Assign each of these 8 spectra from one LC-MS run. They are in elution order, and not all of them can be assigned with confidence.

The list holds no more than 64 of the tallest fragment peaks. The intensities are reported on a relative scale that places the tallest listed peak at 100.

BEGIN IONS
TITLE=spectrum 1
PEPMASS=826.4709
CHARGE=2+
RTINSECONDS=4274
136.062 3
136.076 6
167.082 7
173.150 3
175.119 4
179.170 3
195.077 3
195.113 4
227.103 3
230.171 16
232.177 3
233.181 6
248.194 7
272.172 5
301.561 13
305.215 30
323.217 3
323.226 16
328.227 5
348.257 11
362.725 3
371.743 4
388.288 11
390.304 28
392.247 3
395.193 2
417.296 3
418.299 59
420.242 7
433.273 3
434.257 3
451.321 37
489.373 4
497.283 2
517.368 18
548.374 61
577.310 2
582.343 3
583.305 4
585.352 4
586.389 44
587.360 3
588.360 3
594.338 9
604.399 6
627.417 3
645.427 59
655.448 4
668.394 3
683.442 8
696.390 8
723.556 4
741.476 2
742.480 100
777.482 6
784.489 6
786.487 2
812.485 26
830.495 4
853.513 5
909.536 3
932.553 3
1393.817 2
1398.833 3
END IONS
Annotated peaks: y1+ at 451.321, y2+ at 548.374, y3+ at 645.427, y4+ at 742.480, y4++ at 371.743, b1+ at 418.299, b2+ at 517.368, y3-H2O+ at 627.417, y5-H2O+ at 853.513, b3-H3PO4+ at 586.389, b4-H3PO4+ at 683.442, b5-H3PO4+ at 812.485, b6-H3PO4+ at 909.536, a1+ at 390.304, a2+ at 489.373, p-H3PO4++ at 777.482, int PP at 195.113, int PE at 227.103, tag ion at 305.215
Suggested sequence: [TMTpro]-LVS[Phospho]PEPPPK[TMTpro]
Match confidence: confident
Modified residues: a TMTpro tag on the N-terminus, phosphorylation on S3 and a TMTpro tag on K9; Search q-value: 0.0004; Stretches of unproven order: S3-E5

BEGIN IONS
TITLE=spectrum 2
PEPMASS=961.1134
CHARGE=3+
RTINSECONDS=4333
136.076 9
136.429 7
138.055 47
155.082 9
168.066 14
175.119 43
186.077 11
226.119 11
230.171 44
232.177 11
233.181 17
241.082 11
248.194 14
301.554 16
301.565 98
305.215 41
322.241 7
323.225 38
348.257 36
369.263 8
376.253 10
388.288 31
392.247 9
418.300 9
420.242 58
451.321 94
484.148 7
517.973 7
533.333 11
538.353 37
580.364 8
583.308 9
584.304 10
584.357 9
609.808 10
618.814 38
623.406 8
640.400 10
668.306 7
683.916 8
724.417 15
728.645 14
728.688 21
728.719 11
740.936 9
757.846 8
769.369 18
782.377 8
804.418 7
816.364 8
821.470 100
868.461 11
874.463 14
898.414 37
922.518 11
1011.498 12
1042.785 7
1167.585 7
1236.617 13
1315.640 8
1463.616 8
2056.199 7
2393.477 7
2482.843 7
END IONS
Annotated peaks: y1+ at 451.321, y2+ at 538.353, y4+ at 724.417, y5+ at 821.470, y6+ at 922.518, b1+ at 420.242, b2+ at 583.308, b4+ at 769.369, b5+ at 898.414, b6+ at 1011.498, b7++ at 584.304, b8-H3PO4+ at 1236.617, b8-H3PO4++ at 618.814, a1+ at 392.247, imm Y at 136.076, tag ion at 305.215
Suggested sequence: [TMTpro]-DYGEELRS[Phospho]PM[Oxidation]TS[Phospho]LTPGESK[TMTpro]
Match confidence: tentative
Alternatives: [TMTpro]-DYGEELRS[Phospho]PM[Oxidation]T[Phospho]SLTPGESK[TMTpro] - doubtful; [TMTpro]-DYGEELRS[Phospho]PM[Oxidation]TSLT[Phospho]PGESK[TMTpro] - doubtful
The peaks do not settle the modification site.

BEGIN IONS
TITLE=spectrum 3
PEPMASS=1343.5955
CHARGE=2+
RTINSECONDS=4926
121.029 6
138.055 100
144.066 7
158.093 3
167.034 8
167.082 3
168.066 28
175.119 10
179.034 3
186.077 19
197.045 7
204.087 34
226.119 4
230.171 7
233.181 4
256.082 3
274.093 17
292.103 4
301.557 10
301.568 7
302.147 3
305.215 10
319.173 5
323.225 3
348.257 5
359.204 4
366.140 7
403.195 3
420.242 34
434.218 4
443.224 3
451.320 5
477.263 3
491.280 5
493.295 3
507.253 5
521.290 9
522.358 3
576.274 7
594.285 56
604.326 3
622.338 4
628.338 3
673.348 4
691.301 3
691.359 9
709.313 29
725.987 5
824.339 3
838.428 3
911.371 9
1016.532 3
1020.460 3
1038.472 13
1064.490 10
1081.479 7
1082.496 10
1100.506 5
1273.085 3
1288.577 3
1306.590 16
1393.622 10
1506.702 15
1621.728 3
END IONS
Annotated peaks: y1+ at 175.119, y3+ at 319.173, y5+ at 507.253, y6+ at 594.285, y7+ at 709.313, y8+ at 824.339, y9+ at 911.371, y11+ at 1081.479, y13+ at 1306.590, y14+ at 1393.622, y15+ at 1506.702, y16+ at 1621.728, b1+ at 420.242, b2+ at 521.290, b3+ at 622.338, y1-NH3+ at 158.093, y3-NH3+ at 302.147, y4-NH3+ at 403.195, y6-H2O+ at 576.274, y7-H2O+ at 691.301, y13-H2O+ at 1288.577, b3-H2O+ at 604.326, b4-H3PO4+ at 691.359, b5-H3PO4+ at 838.428, b7-H3PO4+ at 1082.496, a2+ at 493.295, int PQ at 226.119, tag ion at 305.215
Suggested sequence: [TMTpro]-DTTS[Phospho]FEDISPQGISDDSSTGSR
Match confidence: fairly confident
Modified residues: a TMTpro tag on the N-terminus and phosphorylation on S4; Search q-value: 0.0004; Stretches of unproven order: S4-E6, P10-Q11, G12-I13, S18-T19, G20-S21

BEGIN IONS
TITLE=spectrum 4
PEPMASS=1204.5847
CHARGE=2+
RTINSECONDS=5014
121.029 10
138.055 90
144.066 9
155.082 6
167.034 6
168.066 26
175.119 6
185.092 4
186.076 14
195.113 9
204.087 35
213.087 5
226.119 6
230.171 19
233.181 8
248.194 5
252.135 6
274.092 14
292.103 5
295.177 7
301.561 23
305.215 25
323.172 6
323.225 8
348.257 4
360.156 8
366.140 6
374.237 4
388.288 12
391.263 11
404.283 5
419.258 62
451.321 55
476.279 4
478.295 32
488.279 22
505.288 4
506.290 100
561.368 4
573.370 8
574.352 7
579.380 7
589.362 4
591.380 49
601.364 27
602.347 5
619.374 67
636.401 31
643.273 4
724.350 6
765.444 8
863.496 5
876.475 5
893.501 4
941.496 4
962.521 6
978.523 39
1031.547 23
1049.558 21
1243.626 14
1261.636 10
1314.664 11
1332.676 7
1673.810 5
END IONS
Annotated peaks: y1+ at 451.321, y2+ at 579.380, y3+ at 636.401, y4+ at 765.444, y5+ at 893.501, b1+ at 419.258, b2+ at 506.290, b3+ at 619.374, b5+ at 863.496, b6+ at 978.523, b7+ at 1049.558, b9+ at 1261.636, y2-H2O+ at 561.368, y5-NH3+ at 876.475, y6-H3PO4+ at 962.521, y10-H3PO4+ at 1332.676, y11-H3PO4++ at 724.350, b2-H2O+ at 488.279, b3-H2O+ at 601.364, b3-NH3+ at 602.347, b7-H2O+ at 1031.547, b9-H2O+ at 1243.626, a1+ at 391.263, a2+ at 478.295, a3+ at 591.380, int PD-CO at 185.092, int PD at 213.087, int PFD at 360.156, int PFDAPD at 643.273, tag ion at 305.215
Suggested sequence: [TMTpro]-NSLPFDAPDSS[Phospho]QEGQK[TMTpro]
Match confidence: fairly confident
Alternatives: [TMTpro]-NSLPFDAPDS[Phospho]SQEGQK[TMTpro] - doubtful
The peaks do not settle the modification site.
Modified residues: a TMTpro tag on the N-terminus, phosphorylation on S11 and a TMTpro tag on K16; Stretches of unproven order: P4-F5, P8-D9, S10-S11

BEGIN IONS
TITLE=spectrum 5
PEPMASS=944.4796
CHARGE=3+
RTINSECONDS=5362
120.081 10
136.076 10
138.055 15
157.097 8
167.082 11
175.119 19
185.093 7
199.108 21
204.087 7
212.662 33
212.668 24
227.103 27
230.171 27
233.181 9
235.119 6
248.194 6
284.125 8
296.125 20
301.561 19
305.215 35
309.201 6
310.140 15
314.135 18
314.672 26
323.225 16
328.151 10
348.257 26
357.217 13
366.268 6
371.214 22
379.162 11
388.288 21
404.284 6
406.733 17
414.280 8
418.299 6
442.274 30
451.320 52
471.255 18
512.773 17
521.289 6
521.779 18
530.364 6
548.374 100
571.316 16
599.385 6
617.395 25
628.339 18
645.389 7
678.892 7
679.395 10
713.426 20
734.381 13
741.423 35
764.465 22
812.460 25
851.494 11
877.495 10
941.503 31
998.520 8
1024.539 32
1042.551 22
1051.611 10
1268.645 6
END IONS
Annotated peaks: y1+ at 451.320, y2+ at 548.374, b1+ at 442.274, b2+ at 571.316, b3+ at 628.339, b3++ at 314.672, b4+ at 741.423, b4++ at 371.214, b5+ at 812.460, b5++ at 406.733, b6+ at 941.503, b6++ at 471.255, b7+ at 1042.551, b7++ at 521.779, b9+ at 1268.645, y2-H2O+ at 530.364, y3-H3PO4+ at 617.395, y3-H3PO4++ at 309.201, y4-H3PO4+ at 764.465, y5-H3PO4+ at 851.494, y7-H3PO4+ at 1051.611, b7-H2O+ at 1024.539, b7-H2O++ at 512.773, a1+ at 414.280, a4+ at 713.426, int SP-CO at 157.097, int SP-H2O at 167.082, int SP at 185.093, int TP at 199.108, int PE at 227.103, int SPE-H2O at 296.125, int ETP-H2O at 310.140, int SPE at 314.135, int ETP at 328.151, imm F at 120.081, tag ion at 305.215
Suggested sequence: [TMTpro]-HEGLAETPETSPESLSFS[Phospho]PK[TMTpro]
Match confidence: fairly confident
Modified residues: a TMTpro tag on the N-terminus, phosphorylation on S18 and a TMTpro tag on K20; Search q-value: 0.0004; Stretches of unproven order: P8-E9, T10-S18

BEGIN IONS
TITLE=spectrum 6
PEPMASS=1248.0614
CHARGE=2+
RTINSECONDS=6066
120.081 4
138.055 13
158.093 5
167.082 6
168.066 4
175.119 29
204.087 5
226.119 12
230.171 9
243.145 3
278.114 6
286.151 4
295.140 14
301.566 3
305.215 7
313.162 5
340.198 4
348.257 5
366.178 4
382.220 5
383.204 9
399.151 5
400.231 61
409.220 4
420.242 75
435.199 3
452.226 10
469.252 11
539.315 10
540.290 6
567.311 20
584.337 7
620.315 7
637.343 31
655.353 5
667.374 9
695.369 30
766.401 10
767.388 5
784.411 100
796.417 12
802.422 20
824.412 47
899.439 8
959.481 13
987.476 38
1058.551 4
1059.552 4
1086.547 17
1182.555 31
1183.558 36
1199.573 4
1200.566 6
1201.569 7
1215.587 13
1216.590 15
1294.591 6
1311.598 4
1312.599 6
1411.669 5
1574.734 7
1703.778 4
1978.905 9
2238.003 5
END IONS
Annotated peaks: y1+ at 175.119, y3+ at 400.231, b1+ at 420.242, b2+ at 567.311, b3+ at 695.369, b4+ at 824.412, b5+ at 987.476, b6+ at 1086.547, b7+ at 1215.587, y1-NH3+ at 158.093, y2-NH3+ at 286.151, y3-H2O+ at 382.220, y3-NH3+ at 383.204, y4-H3PO4+ at 469.252, y5-H3PO4+ at 540.290, y6-H3PO4+ at 637.343, y7-H3PO4+ at 784.411, y8-H3PO4+ at 899.439, y11-H3PO4+ at 1182.555, y12-H3PO4+ at 1311.598, a2+ at 539.315, a3+ at 667.374, a4+ at 796.417, a5+ at 959.481, a6+ at 1058.551, int PQ at 226.119, int PGED at 399.151, imm F at 120.081, tag ion at 305.215, a6+ iso1 at 1059.552, y11-H3PO4+ iso1 at 1183.558, b7+ iso1 at 1216.590, y12-H3PO4+ iso1 at 1312.599
Suggested sequence: [TMTpro]-DFQEYVEPGEDFPAS[Phospho]PQR
Match confidence: confident
Modified residues: a TMTpro tag on the N-terminus and phosphorylation on S15; Stretches of unproven order: P8-S15, P16-Q17

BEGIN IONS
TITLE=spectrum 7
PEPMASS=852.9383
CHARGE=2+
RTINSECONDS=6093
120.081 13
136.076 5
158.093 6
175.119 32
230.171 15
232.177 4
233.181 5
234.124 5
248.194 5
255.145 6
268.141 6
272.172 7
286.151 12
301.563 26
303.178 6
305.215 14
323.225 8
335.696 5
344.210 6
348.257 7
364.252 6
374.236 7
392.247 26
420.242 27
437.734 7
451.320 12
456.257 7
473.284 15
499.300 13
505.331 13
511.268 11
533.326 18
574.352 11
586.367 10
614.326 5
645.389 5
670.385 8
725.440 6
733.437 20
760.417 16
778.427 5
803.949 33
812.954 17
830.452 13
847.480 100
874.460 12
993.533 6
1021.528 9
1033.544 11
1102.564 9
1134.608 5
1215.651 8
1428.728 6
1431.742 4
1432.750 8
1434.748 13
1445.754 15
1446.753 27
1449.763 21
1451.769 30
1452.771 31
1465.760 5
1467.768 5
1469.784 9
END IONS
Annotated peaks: y1+ at 175.119, y2+ at 303.178, y4+ at 473.284, y5+ at 586.367, y6+ at 733.437, y7+ at 847.480, y9+ at 1033.544, b1+ at 392.247, b2+ at 505.331, y1-NH3+ at 158.093, y2-NH3+ at 286.151, y4-NH3+ at 456.257, y7-NH3+ at 830.452, y10-H3PO4+ at 1102.564, y11-H3PO4+ at 1215.651, b3-H3PO4+ at 574.352, b4-H3PO4+ at 645.389, b5-H3PO4+ at 760.417, b6-H3PO4+ at 874.460, b7-H3PO4+ at 1021.528, b8-H3PO4+ at 1134.608, a1+ at 364.252, p-H3PO4++ at 803.949, imm F at 120.081, tag ion at 305.215
Suggested sequence: [TMTpro]-SLS[Phospho]ADNFIGIQR
Match confidence: confident
Modified residues: a TMTpro tag on the N-terminus and phosphorylation on S3; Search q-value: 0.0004; Stretches of unproven order: A4-D5, G9-I10

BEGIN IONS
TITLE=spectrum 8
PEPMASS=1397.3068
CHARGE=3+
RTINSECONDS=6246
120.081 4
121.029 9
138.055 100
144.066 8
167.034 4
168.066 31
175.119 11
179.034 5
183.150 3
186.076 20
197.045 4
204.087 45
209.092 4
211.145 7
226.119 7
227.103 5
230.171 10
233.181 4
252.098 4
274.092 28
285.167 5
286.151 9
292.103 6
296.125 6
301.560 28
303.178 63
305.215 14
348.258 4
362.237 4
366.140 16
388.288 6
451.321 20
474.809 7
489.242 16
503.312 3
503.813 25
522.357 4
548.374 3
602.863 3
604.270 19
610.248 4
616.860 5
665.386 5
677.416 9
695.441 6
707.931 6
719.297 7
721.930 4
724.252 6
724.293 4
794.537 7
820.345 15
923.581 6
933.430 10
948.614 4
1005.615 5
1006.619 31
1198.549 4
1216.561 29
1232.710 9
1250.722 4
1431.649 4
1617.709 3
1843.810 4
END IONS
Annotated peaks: y1+ at 175.119, y2+ at 303.178, y4+ at 489.242, y5+ at 604.270, y6+ at 719.297, y7+ at 820.345, y8+ at 933.430, y10+ at 1216.561, y12+ at 1431.649, y14+ at 1617.709, y16+ at 1843.810, b1+ at 362.237, b2+ at 794.537, b3+ at 923.581, y2-H2O+ at 285.167, y2-NH3+ at 286.151, y10-H2O+ at 1198.549, b4-H3PO4+ at 1006.619, b4-H3PO4++ at 503.813, b6-H3PO4+ at 1232.710, b6-H3PO4++ at 616.860, b7-H3PO4++ at 665.386, b8-H3PO4++ at 721.930, tag ion at 305.215
Suggested sequence: [TMTpro]-GK[TMTpro]ET[Phospho]PEPLVEEGPQS[Phospho]PEGESQPWLTDDADQR
Match confidence: confident
Modified residues: a TMTpro tag on the N-terminus, a TMTpro tag on K2, phosphorylation on T4 and phosphorylation on S15; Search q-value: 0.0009; Stretches of unproven order: T4-S15, P16-E17, G18-E19, S20-Q21, P22-W23, A28-D29

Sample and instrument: The biological material was derived from Mus musculus. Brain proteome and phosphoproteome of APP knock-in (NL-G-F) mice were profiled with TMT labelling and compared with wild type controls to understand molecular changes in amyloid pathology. Brains lysed, digested, labeled with 16 TMT tags and pooled; basic pH RP fractionation, 95% phosphopeptide enrichment and 5% whole proteome; nano-LC 2.5 h (proteome) or 4 h (phospho) gradient on Q Exactive HF. Sample details: material: brain. Digestion enzyme: trypsin. Spectra were recorded on Q Exactive HF using HCD fragmentation.